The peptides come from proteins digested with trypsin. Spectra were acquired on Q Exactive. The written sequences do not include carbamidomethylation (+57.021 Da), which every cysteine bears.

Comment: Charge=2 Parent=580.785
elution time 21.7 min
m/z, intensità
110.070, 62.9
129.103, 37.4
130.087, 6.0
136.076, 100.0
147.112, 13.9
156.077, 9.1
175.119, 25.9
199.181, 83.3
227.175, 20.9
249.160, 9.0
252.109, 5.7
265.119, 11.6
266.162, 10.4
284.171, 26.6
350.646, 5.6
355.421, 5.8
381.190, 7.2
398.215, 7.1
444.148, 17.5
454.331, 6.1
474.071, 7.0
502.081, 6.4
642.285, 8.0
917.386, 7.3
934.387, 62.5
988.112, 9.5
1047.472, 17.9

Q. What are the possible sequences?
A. ILYEDENHK
Reliability: firm

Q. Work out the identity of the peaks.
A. 110.070 = immonium H, 129.103 = y1-H2O, 130.087 = y1-NH3, 136.076 = immonium Y, 147.112 = y1, 199.181 = a2, 227.175 = b2, 252.109 = internal NH, 266.162 = y2-H2O, 284.171 = y2, 381.190 = y3-NH3, 398.215 = y3, 642.285 = y5, 934.387 = y7, 1047.472 = y8